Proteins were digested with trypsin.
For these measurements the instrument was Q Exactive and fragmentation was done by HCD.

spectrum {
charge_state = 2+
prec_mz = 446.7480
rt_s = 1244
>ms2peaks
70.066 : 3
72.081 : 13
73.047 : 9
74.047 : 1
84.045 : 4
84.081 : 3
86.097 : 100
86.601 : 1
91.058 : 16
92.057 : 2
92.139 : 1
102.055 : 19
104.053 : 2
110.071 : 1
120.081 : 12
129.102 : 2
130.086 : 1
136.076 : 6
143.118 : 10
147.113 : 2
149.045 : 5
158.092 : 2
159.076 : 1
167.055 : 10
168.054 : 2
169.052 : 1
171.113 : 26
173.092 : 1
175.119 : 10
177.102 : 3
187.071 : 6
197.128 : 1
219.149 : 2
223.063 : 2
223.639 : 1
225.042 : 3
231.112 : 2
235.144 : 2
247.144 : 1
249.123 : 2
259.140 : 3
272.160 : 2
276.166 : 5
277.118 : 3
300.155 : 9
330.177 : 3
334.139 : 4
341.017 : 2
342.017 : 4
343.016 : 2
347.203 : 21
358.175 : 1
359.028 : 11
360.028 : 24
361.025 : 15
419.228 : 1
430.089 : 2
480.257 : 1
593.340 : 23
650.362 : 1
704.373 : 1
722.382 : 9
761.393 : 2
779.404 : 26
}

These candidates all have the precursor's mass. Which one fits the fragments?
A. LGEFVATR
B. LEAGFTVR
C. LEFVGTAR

Candidate A, LGEFVATR. Series b and y, matched ions: 9 for A, 3 for B and 4 for C.

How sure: high, 99%
What each peak is: 72.081: imm. V | 84.045: imm. E-H2O | 86.097: imm. L/I | 102.055: imm. E | 120.081: imm. F | 143.118: a2 | 158.092: y1-NH3 | 159.076: GE-CO internal | 171.113: b2 | 173.092: AT internal | 175.119: y1 | 187.071: GE internal | 219.149: FV-CO internal | 223.639: y4²⁺ | 247.144: FV internal | 249.123: EF-CO internal | 259.140: y2-NH3 | 272.160: a3 | 276.166: y2 | 277.118: EF internal | 300.155: b3 | 330.177: y3-NH3 | 334.139: GEF internal | 347.203: y3 | 419.228: FVAT internal | 593.340: y5 | 704.373: y6-H2O | 722.382: y6 | 761.393: y7-H2O | 779.404: y7